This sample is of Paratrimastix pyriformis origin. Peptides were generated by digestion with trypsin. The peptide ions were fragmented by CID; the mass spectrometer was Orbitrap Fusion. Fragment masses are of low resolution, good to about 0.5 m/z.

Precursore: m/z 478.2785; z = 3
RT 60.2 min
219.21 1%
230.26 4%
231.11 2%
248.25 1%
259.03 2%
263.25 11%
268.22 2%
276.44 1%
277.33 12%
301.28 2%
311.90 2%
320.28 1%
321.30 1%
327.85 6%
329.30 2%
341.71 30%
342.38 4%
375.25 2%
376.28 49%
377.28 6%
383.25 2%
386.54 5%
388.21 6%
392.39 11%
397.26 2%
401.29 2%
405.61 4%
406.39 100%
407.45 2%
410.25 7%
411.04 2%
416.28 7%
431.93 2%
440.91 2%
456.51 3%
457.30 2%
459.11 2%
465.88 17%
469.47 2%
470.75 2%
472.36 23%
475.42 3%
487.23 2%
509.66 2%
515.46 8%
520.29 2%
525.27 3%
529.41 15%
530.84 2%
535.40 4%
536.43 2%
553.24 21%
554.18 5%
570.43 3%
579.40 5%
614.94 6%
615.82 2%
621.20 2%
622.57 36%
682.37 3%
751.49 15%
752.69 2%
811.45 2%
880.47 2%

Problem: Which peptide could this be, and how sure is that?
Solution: (tmt)-VSHEEFVK(tmt)
Confidence in the match: 0.99
Not ruled out: nothing close

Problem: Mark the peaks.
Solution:
b5²⁺ 406.39
y1 376.28
y3 622.57
b4²⁺ 341.71
precursor-H2O³⁺ 472.36
b3 553.24
y4 751.49
b7²⁺ 529.41
b3²⁺ 277.33
b2 416.28
y1 isotope 377.28
a2 388.21
b3 isotope 554.18
b3-H2O 535.40
b4 682.37
a3 525.27
y2 475.42
b1 329.30
b5-H2O²⁺ 397.26
y5²⁺ 440.91
y4 isotope 752.69
b5 811.45
b3-H2O isotope 536.43

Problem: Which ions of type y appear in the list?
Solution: y1, y2, y3, y4 and y5.